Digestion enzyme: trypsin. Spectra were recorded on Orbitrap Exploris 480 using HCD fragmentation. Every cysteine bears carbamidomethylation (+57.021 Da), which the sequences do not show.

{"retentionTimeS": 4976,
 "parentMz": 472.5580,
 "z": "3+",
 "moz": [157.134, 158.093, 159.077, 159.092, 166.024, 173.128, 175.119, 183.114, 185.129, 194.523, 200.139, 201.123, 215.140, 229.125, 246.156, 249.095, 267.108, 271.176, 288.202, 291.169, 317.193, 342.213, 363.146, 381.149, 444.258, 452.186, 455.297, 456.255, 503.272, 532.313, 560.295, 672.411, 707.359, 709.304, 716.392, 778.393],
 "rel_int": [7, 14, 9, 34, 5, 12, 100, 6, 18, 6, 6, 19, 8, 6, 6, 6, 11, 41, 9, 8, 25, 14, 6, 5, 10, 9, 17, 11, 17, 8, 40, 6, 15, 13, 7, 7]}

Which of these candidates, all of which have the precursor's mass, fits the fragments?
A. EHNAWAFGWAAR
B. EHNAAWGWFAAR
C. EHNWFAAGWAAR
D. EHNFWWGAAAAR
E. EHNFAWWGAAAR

A, i.e. EHNAWAFGWAAR.

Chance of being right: 99%
Peak assignments:
m/z 158.093: y1-NH3+
m/z 159.092: W immonium
m/z 175.119: y1+
m/z 229.125: y2-NH3+
m/z 246.156: y2+
m/z 249.095: b2-H2O+
m/z 267.108: b2+
m/z 317.193: y3+
m/z 363.146: b3-H2O+
m/z 381.149: b3+
m/z 452.186: b4+
m/z 503.272: y4+
m/z 560.295: y5+
m/z 707.359: y6+
m/z 709.304: b6+
m/z 778.393: y7+